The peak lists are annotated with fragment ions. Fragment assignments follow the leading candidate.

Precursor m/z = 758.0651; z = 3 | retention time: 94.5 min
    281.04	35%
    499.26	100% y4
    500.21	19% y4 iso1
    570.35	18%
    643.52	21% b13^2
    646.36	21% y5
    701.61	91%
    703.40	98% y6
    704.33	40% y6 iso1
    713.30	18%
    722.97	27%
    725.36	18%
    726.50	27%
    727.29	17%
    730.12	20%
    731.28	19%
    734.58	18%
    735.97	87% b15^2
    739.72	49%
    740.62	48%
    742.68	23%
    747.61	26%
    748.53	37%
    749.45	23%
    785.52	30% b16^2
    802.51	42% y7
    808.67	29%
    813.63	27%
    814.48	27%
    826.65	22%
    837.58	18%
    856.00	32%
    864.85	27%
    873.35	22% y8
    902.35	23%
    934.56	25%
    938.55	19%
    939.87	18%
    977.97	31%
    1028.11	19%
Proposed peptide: GAM[+15.9949]LVQDVAGDVLNAVGFPLNR, probable
Modified residues: oxidation on M3
Precursor error: +2.3 ppm
Backbone bonds with an ion: 6 of 21
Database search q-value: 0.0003
Organism: Mus musculus
Neutral mass: 2271.173 Da
Residues the ladder does not order: G1-L13, P19-R22

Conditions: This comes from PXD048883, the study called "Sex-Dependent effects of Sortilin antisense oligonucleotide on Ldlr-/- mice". In terms of species, the sample is from Mus musculus. Sample details: material: aortic arch; genotype: Ldlr knockout; medium: high-fat diet; time: 15 weeks of treatment; treatment: control antisense oligonucleotide (ASO-CT). Peptides were produced with trypsin as the protease. Recorded with CID fragmentation (instrument: Orbitrap Fusion Lumos). MS2 resolution: low (0.5 m/z tolerance).